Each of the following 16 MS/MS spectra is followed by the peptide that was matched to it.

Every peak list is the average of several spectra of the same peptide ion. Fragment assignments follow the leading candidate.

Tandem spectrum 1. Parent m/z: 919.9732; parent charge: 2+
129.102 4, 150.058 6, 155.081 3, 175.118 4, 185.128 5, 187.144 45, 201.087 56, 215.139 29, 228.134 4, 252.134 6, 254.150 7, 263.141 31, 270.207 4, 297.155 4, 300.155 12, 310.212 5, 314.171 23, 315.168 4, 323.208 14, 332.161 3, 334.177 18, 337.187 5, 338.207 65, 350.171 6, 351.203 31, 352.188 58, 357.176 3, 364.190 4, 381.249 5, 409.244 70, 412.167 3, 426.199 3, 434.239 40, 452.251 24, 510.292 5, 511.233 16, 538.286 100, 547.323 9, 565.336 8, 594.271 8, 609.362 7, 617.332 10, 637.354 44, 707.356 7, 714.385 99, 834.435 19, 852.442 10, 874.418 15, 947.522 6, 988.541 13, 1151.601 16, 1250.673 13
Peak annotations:
mz,ion
150.058,y1 +M
263.141,y2 +I
364.190,y3 +T
617.332,y6 +PGV
714.385,y7 +P
874.418,y8 +C[+57.0215]
338.207,b3 +Q[-17.0265]LL
409.244,b4 +A
538.286,b5 +E
637.354,b6 +V
852.442,b8 +QS
834.435,b8-H2O
947.522,b9-H2O
310.212,a3
381.249,a4
510.292,a5
609.362,a6
155.081,int. PG
185.128,int. LA
187.144,int. TI-CO
201.087,int. AE
215.139,int. TI
228.134,int. VQ
252.134,int. PPG
254.150,int. PGV
297.155,int. VQS-H2O
300.155,int. AEV
314.171,int. LAE
315.168,int. VQS
351.203,int. PPGV
357.176,int. EVQ
412.167,int. C[+57.0215]PPG
452.251,int. PPGVT
565.336,int. PPGVTI
Proposed sequence: Q[-17.0265]LLAEVQSIC[+57.0215]PPGVTIM
Confidence: 99%
Mods: cyclisation to pyroglutamate on Q1 and carbamidomethylation on C10
Backbone bonds with an ion: 11 of 16
Protein match: UTP--glucose-1-phosphate uridylyltransferase (galF, P0AAB6)
Protein positions: 84-100
Species: Escherichia coli

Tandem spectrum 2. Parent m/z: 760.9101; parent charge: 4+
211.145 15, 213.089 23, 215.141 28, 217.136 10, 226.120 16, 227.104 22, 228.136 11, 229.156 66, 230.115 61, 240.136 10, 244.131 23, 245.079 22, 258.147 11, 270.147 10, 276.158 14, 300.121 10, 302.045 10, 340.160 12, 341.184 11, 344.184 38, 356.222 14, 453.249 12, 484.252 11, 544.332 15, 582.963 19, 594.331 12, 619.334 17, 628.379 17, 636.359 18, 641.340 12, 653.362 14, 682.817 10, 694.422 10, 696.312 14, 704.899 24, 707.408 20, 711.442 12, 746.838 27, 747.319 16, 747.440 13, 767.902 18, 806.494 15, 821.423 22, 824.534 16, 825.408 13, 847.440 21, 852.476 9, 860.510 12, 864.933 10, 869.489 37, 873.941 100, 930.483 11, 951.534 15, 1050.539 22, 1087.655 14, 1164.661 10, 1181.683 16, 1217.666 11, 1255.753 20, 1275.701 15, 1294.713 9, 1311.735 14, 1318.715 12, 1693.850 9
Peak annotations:
mz,ion
276.158,y2 +EK
619.334,y5 +TLE
747.440,y6 +K
860.510,y7 +L
1217.666,y10 +DEL
1318.715,y11 +T
767.902,y13++ +SE
825.408,y14++ +D
873.941,y15++ +P
582.963,y15+++
930.483,y16++ +L
711.442,b6
356.222,b6++
824.534,b7 +L
1181.683,b10 +LDE
258.147,y2-H2O
864.933,y15-H2O++
240.136,b2-NH3
694.422,b6-NH3
1164.661,b10-NH3
300.121,int. PDS
344.184,int. TLE
Proposed sequence: QKIIIDLLDELPDSETDELLKTLEEK
Confidence: 90%
Mods: none
Backbone bonds with an ion: 12 of 25

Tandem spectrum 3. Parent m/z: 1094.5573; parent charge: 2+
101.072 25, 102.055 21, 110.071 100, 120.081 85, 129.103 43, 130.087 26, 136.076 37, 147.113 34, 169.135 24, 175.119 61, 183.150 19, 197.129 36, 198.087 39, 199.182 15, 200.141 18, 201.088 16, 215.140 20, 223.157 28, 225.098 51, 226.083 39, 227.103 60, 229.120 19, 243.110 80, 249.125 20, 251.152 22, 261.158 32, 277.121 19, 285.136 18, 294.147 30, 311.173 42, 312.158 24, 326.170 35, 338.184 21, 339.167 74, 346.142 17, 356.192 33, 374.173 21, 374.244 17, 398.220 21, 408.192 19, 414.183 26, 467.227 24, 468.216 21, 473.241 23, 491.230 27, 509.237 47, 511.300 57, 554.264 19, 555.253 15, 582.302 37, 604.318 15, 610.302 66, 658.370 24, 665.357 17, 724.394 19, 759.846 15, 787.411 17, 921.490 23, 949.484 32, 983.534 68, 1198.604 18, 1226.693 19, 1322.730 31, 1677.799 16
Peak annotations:
mz,ion
147.113,y1 +K
261.158,y2 +N
374.244,y3 +I
511.300,y4 +H
658.370,y5 +F
787.411,y6 +E
983.534,y8 +PV
1322.730,y11 +PEI
243.110,b2 +QN
356.192,b3 +L
1677.799,b14
129.103,y1-H2O
130.087,y1-NH3
604.318,y10-H2O++
225.098,b2-H2O
226.083,b2-NH3
338.184,b3-H2O
339.167,b3-NH3
467.227,b4-H2O
468.216,b4-NH3
554.264,b5-H2O
555.253,b5-NH3
101.072,a1
169.135,int. PV-CO
197.129,int. PV
223.157,int. HI-CO
227.103,int. PE
229.120,int. VE
249.125,int. EF-CO
251.152,int. HI
277.121,int. EF
285.136,int. FH
326.170,int. PVE
374.173,int. FPE
398.220,int. FHI
414.183,int. EFH
473.241,int. PVEF
610.302,int. PVEFH
665.357,int. PEIPVE
102.055,imm. E
110.071,imm. H
120.081,imm. F
Proposed sequence: QNLESFFPEIPVEFHINK
Confidence: 99%
Mods: none
Backbone bonds with an ion: 10 of 17
Protein match: 5-hydroxyisourate hydrolase (hiuH, P76341)
Protein positions: 98-115
Species: Escherichia coli

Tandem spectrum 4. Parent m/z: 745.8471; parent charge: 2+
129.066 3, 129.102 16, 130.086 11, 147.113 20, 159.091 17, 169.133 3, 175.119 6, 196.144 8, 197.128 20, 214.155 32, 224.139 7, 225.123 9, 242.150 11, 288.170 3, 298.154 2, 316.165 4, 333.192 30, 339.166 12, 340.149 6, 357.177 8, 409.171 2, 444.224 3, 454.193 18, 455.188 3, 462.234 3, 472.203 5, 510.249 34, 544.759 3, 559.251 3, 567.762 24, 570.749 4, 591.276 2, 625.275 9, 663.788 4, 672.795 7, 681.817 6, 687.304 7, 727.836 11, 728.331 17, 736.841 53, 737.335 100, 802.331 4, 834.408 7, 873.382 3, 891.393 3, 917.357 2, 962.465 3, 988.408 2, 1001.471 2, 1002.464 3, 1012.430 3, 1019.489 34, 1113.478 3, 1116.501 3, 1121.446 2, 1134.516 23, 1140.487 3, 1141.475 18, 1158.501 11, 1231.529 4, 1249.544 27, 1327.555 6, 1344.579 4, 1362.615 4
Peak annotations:
mz,ion
147.113,y1 +K
333.192,y2 +W
462.234,y3 +E
591.276,y4 +E
834.408,y6 +SR
962.465,y7 +Q
1019.489,y8 +G
510.249,y8++
1134.516,y9 +N[+0.9840]
567.762,y9++
1249.544,y10 +D
625.275,y10++
1362.615,y11 +L
681.817,y11++
242.150,b2 +QL
357.177,b3 +D
472.203,b4 +N[+0.9840]
1158.501,b10
1344.579,b11 +W
672.795,b11++
129.102,y1-H2O
130.086,y1-NH3
316.165,y2-NH3
444.224,y3-H2O
1001.471,y8-H2O
1002.464,y8-NH3
1116.501,y9-H2O
559.251,y9-NH3++
1231.529,y10-H2O
224.139,b2-H2O
225.123,b2-NH3
339.166,b3-H2O
340.149,b3-NH3
454.193,b4-H2O
1012.430,b9-NH3
1140.487,b10-H2O
1141.475,b10-NH3
570.749,b10-H2O++
1327.555,b11-NH3
663.788,b11-H2O++
214.155,a2
736.841,precursor-H2O++
737.335,precursor-NH3++
159.091,imm. W
455.188,b4-H2O isotope
Proposed sequence: QLDN[+0.9840]GQSREEWK
Confidence: 99%
Mods: deamidation on N4
Backbone bonds with an ion: 10 of 11
Protein match: Aspartate-semialdehyde dehydrogenase (asd, P0A9Q9)
Protein positions: 233-244
Species: Escherichia coli

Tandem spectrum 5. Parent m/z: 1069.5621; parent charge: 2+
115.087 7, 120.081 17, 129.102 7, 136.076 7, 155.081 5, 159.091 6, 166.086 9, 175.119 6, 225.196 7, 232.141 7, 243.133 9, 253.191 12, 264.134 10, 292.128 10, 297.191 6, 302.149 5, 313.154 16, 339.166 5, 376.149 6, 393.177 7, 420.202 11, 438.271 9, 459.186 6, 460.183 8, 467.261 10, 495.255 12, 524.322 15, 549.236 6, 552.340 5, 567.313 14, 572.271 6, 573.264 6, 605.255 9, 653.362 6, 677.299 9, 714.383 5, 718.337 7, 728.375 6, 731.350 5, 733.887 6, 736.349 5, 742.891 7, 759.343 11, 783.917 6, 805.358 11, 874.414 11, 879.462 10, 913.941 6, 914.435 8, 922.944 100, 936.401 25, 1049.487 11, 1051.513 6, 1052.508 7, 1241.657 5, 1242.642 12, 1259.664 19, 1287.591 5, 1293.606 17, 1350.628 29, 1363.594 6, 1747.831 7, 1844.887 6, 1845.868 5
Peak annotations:
mz,ion
166.086,y1 +F
313.154,y2 +F
879.462,y7
292.128,b2 +QY
393.177,b3 +T
736.349,b6 +TLE
1259.664,b12
742.891,b14++ +PQ
376.149,b3-NH3
718.337,b6-H2O
1241.657,b12-H2O
1242.642,b12-NH3
733.887,b14-H2O++
783.917,b15-NH3++
264.134,a2
438.271,int. PQVL
567.313,int. PQVLE
714.383,int. PQVLEF
120.081,imm. F
136.076,imm. Y
Proposed sequence: QYTTLEKPVAGAPQVLEFF
Confidence: 90%
Mods: none
Backbone bonds with an ion: 7 of 18
Protein match: Thiol:disulfide interchange protein DsbA (dsbA, P0AEG4)
Protein positions: 27-45
Species: Escherichia coli

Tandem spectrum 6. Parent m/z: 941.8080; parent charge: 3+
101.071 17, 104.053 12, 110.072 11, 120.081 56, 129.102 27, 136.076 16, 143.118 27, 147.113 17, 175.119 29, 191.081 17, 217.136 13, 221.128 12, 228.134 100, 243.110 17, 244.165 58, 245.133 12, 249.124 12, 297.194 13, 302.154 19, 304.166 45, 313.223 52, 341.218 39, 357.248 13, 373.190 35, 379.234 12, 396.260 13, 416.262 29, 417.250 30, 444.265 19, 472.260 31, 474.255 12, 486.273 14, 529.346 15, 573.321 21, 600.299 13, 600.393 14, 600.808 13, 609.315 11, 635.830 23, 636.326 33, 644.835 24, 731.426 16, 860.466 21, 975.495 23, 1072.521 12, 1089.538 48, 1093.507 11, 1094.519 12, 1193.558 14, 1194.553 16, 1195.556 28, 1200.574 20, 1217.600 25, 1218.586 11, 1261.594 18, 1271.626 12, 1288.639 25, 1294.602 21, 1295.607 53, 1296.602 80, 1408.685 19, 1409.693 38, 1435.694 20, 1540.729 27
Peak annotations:
mz,ion
175.119,y1 +R
416.262,y4 +GAL
529.346,y5 +L
600.393,y6 +A
731.426,y7 +M
860.466,y8 +E
975.495,y9 +D
1089.538,y10 +N
1217.600,y11 +Q
1288.639,y12 +A
1435.694,y13 +F
600.299,y11-H2O++
600.808,b11-H2O++
1271.626,b12-H2O
636.326,b12-H2O++
101.071,a1
373.190,int. MALG
104.053,imm. M
110.072,imm. H
120.081,imm. F
1218.586,y11 isotope
Proposed sequence: QN[+0.9840]LLTAHPDVQAVFAQNDEMALGALR
Confidence: 85%
Mods: deamidation on N2
Backbone bonds with an ion: 11 of 25
Protein match: Ribose import binding protein RbsB (rbsB, P02925)
Protein positions: 199-224
Species: Escherichia coli

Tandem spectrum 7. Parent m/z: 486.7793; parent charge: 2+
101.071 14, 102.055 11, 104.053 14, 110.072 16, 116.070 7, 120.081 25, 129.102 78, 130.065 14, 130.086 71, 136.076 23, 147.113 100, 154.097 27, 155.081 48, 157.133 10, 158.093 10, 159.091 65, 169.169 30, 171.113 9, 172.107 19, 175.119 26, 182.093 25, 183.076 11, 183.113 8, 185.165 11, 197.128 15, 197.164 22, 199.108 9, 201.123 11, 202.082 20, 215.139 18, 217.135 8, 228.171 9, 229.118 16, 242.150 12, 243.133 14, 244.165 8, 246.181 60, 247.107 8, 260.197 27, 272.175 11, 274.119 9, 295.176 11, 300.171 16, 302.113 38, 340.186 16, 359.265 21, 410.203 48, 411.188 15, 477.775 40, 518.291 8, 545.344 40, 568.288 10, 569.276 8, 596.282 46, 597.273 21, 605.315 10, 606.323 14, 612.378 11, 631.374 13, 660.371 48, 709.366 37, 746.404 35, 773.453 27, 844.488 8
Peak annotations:
mz,ion
147.113,y1 +K
246.181,y2 +V
359.265,y3 +L
545.344,y4 +W
660.371,y5 +D
773.453,y6 +L
844.488,y7 +A
129.102,y1-H2O
130.086,y1-NH3
228.171,y2-H2O
182.093,b2-H2O
183.076,b2-NH3
295.176,b3-H2O
410.203,b4-H2O
411.188,b4-NH3
596.282,b5-H2O
709.366,b6-H2O
101.071,a1
172.107,a2
477.775,precursor-H2O++
201.123,int. LD-CO
229.118,int. LD
272.175,int. WL-CO
274.119,int. DW-CO
300.171,int. WL
302.113,int. DW
159.091,imm. W
Proposed sequence: QALDWLVK
Confidence: 99%
Mods: none
Backbone bonds with an ion: 7 of 7
Protein match: DNA gyrase subunit B (gyrB, P0AES6)
Protein positions: 721-728
Species: Escherichia coli

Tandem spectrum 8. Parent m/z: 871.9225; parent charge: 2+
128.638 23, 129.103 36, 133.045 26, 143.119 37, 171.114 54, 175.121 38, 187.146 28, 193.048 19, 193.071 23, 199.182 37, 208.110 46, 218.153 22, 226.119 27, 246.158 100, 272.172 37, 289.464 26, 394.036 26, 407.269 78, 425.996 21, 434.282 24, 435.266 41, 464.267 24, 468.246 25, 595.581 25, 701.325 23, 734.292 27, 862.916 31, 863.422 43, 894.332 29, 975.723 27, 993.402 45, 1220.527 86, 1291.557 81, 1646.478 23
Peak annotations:
mz,ion
175.121,y1 +R
246.158,y2 +A
734.292,y6
894.332,y7 +C[+57.0215]
993.402,y8 +V
1220.527,y11 +GGL
1291.557,y12 +A
226.119,b2 +QP
208.110,b2-H2O
434.282,b4-H2O
435.266,b4-NH3
862.916,precursor-H2O++
863.422,precursor-NH3++
143.119,int. GL-CO
171.114,int. GL
133.045,imm. C(cam)
Proposed sequence: QPLIAGGLVC[+57.0215]DEEDAR
Confidence: 99%
Mods: carbamidomethylation on C10
Backbone bonds with an ion: 8 of 15
Protein match: Uncharacterized protein YgcP (ygcP, Q46906)
Protein positions: 151-166
Species: Escherichia coli

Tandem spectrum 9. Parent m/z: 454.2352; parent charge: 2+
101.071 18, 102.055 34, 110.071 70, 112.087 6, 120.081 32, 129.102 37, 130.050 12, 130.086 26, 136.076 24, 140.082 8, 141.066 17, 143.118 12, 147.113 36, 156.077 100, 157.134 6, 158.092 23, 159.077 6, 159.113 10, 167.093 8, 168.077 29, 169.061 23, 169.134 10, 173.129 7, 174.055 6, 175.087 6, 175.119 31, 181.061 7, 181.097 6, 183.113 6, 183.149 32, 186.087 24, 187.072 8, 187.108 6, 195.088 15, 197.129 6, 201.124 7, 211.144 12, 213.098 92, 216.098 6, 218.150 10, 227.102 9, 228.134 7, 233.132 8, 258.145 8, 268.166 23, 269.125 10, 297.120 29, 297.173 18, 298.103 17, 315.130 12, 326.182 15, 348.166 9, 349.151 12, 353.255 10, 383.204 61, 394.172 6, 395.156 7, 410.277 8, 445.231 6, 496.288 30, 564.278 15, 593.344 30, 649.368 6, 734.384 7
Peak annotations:
mz,ion
156.077,y1 +H
213.098,y2 +G
326.182,y3 +L
383.204,y4 +G
496.288,y5 +L
593.344,y6 +P
297.173,y6++
186.087,b2 +QG
315.130,b3 +E
195.088,y2-H2O
168.077,b2-H2O
169.061,b2-NH3
297.120,b3-H2O
298.103,b3-NH3
394.172,b4-H2O
395.156,b4-NH3
564.278,b6-H2O
734.384,b8-H2O
101.071,a1
158.092,a2
445.231,precursor-H2O++
159.077,int. GE-CO
183.149,int. PL-CO
187.072,int. GE
211.144,int. PL
227.102,int. EP
228.134,int. GLG
268.166,int. PLG
102.055,imm. E
110.071,imm. H
Proposed sequence: QGEPLGLGH
Confidence: 99%
Mods: none
Backbone bonds with an ion: 7 of 8
Protein match: UTP--glucose-1-phosphate uridylyltransferase (galF, P0AAB6)
Protein positions: 104-112
Species: Escherichia coli

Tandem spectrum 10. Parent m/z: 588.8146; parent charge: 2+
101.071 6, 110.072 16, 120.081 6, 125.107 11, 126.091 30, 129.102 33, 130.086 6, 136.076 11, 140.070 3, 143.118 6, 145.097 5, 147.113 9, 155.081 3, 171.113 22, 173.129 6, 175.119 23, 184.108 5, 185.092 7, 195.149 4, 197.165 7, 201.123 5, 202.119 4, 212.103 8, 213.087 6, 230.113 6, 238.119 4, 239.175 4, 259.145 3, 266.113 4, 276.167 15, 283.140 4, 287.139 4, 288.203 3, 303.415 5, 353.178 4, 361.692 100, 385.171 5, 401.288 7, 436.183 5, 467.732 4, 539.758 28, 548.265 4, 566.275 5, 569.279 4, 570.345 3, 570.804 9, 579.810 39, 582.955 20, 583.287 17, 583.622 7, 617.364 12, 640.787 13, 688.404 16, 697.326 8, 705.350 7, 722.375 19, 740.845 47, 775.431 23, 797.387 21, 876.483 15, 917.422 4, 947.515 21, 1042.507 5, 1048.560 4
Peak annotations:
mz,ion
175.119,y1 +R
288.203,y2 +L
401.288,y3 +L
617.364,y5 +TD
688.404,y6 +A
775.431,y7 +S
876.483,y8 +T
947.515,y9 +A
1048.560,y10 +T
230.113,b2 +QT
212.103,b2-H2O
213.087,b2-NH3
283.140,b3-H2O
385.171,b4-NH3
101.071,a1
202.119,a2
579.810,precursor-H2O++
Proposed sequence: QTATSATDLLR
Confidence: 99%
Mods: none
Backbone bonds with an ion: 9 of 10

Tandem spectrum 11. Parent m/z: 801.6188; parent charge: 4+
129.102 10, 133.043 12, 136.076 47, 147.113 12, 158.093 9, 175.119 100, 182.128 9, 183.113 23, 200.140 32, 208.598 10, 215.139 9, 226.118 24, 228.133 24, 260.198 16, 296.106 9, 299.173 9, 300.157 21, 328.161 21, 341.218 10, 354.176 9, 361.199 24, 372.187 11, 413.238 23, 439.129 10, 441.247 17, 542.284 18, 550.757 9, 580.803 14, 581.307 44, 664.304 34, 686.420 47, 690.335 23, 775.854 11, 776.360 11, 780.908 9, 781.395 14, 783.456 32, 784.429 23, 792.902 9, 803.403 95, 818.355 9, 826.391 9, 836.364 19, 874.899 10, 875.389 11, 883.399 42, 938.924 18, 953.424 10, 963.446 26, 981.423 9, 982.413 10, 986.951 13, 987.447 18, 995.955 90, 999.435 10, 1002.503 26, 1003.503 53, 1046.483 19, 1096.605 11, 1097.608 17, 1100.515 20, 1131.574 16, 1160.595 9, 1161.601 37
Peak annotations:
mz,ion
175.119,y1 +R
690.335,y6
803.403,y7 +I
963.446,y8 +C[+57.0215]
1100.515,y9 +H
550.757,y9++
775.854,y13++
826.391,y14++ +T
883.399,y15++ +N
995.955,y17++ +PQ
1046.483,y18++ +T
228.133,b2 +QV
341.218,b3 +L
664.304,b5 +C[+57.0215]Y
836.364,b7 +DG
999.435,b8 +Y
158.093,y1-NH3
874.899,y15-NH3++
938.924,y16-NH3++
986.951,y17-H2O++
987.447,y17-NH3++
818.355,b7-H2O
981.423,b8-H2O
982.413,b8-NH3
200.140,a2
215.139,int. LT
226.118,int. PQ
439.129,int. C[+57.0215]YD
133.043,imm. C(cam)
136.076,imm. Y
776.360,y13++ isotope
875.389,y15-NH3++ isotope
Proposed sequence: QVLC[+57.0215]YDGYLTPQNTANQHHC[+57.0215]IGASYHR
Confidence: 99%
Mods: carbamidomethylation on C4 and carbamidomethylation on C20
Backbone bonds with an ion: 15 of 26

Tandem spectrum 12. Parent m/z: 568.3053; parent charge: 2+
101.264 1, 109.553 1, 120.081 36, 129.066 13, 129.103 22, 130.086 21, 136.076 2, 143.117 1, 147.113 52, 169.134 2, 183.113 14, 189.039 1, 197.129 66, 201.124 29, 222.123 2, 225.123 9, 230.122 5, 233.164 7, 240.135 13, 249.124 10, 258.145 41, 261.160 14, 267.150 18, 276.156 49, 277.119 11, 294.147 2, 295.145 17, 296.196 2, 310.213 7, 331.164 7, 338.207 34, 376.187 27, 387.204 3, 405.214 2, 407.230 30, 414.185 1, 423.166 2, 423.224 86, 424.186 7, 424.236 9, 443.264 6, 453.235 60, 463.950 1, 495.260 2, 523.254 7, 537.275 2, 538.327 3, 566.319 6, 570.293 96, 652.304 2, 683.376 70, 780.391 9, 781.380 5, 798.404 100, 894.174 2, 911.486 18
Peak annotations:
mz,ion
147.113,y1 +K
276.156,y2 +E
423.224,y3 +F
570.293,y4 +F
683.376,y5 +L
798.404,y6 +D
911.486,y7 +L
225.123,b2 +Q[-17.0265]I
338.207,b3 +L
453.235,b4 +D
566.319,b5 +L
129.103,y1-H2O
130.086,y1-NH3
258.145,y2-H2O
405.214,y3-H2O
780.391,y6-H2O
781.380,y6-NH3
197.129,a2
310.213,a3
538.327,a5
233.164,int. LF-CO
249.124,int. FE-CO
261.160,int. LF
267.150,int. FF-CO
277.119,int. FE
295.145,int. FF
376.187,int. DLF
424.186,int. FFE
523.254,int. DLFF
537.275,int. LFFE
120.081,imm. F
Proposed sequence: Q[-17.0265]ILDLFFEK
Confidence: 99%
Mods: cyclisation to pyroglutamate on Q1
Backbone bonds with an ion: 7 of 8
Protein match: DNA-directed RNA polymerase subunit beta (rpoB, P0A8V2)
Protein positions: 219-227
Species: Escherichia coli

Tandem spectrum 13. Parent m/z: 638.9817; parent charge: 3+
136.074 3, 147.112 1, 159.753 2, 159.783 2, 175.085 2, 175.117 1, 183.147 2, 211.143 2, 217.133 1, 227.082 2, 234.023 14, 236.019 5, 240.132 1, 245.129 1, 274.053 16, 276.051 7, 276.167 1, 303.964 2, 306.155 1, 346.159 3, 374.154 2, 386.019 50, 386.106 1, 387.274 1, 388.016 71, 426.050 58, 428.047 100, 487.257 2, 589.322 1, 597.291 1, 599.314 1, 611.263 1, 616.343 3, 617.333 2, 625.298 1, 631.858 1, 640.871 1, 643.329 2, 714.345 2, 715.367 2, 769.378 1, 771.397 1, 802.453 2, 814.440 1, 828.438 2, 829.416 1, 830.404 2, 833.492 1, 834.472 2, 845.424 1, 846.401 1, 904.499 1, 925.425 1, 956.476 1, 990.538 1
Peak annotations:
mz,ion
175.117,y1 +R
387.274,y3 +VL
616.343,y5 +ND
802.453,y7 +SV
990.538,y9 +ST
611.263,b5
306.155,b5++
925.425,b7 +WQ
599.314,y5-NH3
487.257,y9-NH3++
Proposed sequence: Q[-17.0265]DIDRWQSTSVNDVLR
Confidence: 90%
Mods: cyclisation to pyroglutamate on Q1
Backbone bonds with an ion: 6 of 15
Protein match: Vitamin B12 transporter BtuB (btuB, P06129)
Protein positions: 52-67
Species: Escherichia coli

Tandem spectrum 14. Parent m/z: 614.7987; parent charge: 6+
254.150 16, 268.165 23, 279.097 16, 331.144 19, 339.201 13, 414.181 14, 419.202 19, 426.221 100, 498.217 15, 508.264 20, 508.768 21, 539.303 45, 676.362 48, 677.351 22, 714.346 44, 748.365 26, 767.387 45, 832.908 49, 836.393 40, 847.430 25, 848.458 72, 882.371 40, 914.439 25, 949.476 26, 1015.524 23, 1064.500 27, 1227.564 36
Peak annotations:
mz,ion
426.221,y4
539.303,y5 +I
676.362,y6 +H
836.393,y7 +C[+57.0215]
949.476,y8 +L
1064.500,y9 +D
1227.564,y10 +Y
714.346,y12++ +TV
498.217,b4
767.387,b14++
832.908,b15++ +M
914.439,b16++ +Y
279.097,int. YD
331.144,int. C[+57.0215]GI
Proposed sequence: Q[-17.0265]KEEFKPIHAGEVGMYVC[+57.0215]GITVYDLC[+57.0215]HIGHGR
Confidence: 90%
Mods: cyclisation to pyroglutamate on Q1, carbamidomethylation on C18 and carbamidomethylation on C26
Backbone bonds with an ion: 12 of 31
Protein match: Cysteine--tRNA ligase (cysS, P21888)
Protein positions: 11-42
Species: Escherichia coli

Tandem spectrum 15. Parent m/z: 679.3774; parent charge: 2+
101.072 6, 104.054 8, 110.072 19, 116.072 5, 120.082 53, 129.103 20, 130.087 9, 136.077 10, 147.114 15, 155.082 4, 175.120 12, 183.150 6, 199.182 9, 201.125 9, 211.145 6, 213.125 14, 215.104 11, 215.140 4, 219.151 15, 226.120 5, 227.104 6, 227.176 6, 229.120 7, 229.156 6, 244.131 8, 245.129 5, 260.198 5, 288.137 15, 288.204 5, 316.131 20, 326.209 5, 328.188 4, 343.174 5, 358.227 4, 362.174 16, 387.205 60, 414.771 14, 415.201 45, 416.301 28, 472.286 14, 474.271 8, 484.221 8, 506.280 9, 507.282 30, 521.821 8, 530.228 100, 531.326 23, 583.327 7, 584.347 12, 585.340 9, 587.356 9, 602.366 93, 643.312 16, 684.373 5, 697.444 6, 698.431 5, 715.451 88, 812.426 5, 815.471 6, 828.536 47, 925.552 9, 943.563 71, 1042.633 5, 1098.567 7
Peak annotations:
mz,ion
147.114,y1 +K
260.198,y2 +L
416.301,y3 +R
531.326,y4 +D
602.366,y5 +A
715.451,y6 +L
358.227,y6++
828.536,y7 +L
414.771,y7++
943.563,y8 +D
472.286,y8++
1042.633,y9 +V
521.821,y9++
316.131,b3 +Q[-17.0265]GF
415.201,b4 +V
530.228,b5 +D
643.312,b6 +L
1098.567,b10
129.103,y1-H2O
130.087,y1-NH3
585.340,y5-NH3
697.444,y6-H2O
698.431,y6-NH3
925.552,y8-H2O
288.137,a3
387.205,a4
199.182,int. LL-CO
201.125,int. DL-CO
215.104,int. VD
227.176,int. LL
229.120,int. DL
328.188,int. VDL
343.174,int. ADR
362.174,int. FVD
120.082,imm. F
Proposed sequence: Q[-17.0265]GFVDLLADRLK
Confidence: 99%
Mods: cyclisation to pyroglutamate on Q1
Backbone bonds with an ion: 9 of 11
Protein match: Pyrimidine-specific ribonucleoside hydrolase RihA (rihA, P41409)
Protein positions: 297-308
Species: Escherichia coli

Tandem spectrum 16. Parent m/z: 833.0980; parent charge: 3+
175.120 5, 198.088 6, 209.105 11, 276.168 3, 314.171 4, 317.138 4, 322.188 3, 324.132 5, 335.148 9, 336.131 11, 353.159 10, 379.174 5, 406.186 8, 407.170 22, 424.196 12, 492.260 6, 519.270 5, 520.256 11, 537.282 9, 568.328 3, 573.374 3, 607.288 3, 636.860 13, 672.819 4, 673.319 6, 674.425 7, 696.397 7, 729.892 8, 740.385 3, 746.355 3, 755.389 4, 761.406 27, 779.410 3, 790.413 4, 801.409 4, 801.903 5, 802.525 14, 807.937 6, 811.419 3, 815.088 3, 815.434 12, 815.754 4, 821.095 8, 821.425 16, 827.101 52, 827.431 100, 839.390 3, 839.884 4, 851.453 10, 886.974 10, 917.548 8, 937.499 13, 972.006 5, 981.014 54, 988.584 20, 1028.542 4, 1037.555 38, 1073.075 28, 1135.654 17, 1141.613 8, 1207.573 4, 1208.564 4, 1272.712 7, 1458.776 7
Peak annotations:
mz,ion
175.120,y1 +R
276.168,y2 +T
573.374,y5 +ALI
674.425,y6 +T
802.525,y7 +K
917.548,y8 +D
988.584,y9 +A
1135.654,y10 +F
568.328,y10++
1272.712,y11 +H
636.860,y11++
1458.776,y13 +GE
729.892,y13++
807.937,y15++ +GV
851.453,y16++ +S
886.974,y17++ +A
937.499,y18++ +T
981.014,y19++ +S
1037.555,y20++ +I
1073.075,y21++ +A
1141.613,y22++ +H
761.406,y22+++
790.413,y23+++ +S
353.159,b3 +QSH
424.196,b4 +A
537.282,b5 +I
972.006,y19-H2O++
1028.542,y20-H2O++
198.088,b2-H2O
335.148,b3-H2O
336.131,b3-NH3
406.186,b4-H2O
407.170,b4-NH3
519.270,b5-H2O
607.288,b6-NH3
1207.573,b13-H2O
1208.564,b13-NH3
672.819,b14-H2O++
673.319,b14-NH3++
746.355,b15-H2O++
839.390,b17-H2O++
839.884,b17-NH3++
827.101,precursor-H2O+++
827.431,precursor-NH3+++
209.105,int. HA
322.188,int. HAI
324.132,int. GEH
Proposed sequence: QSHAISTASGVGEHFADKTALITR
Confidence: 99%
Mods: none
Backbone bonds with an ion: 19 of 23
Protein match: UDP-N-acetylmuramoyl-tripeptide--D-alanyl-D-alanine ligase (murF, P11880)
Protein positions: 393-416
Species: Escherichia coli

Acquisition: Species sampled: Escherichia coli. The method of fragmentation was HCD.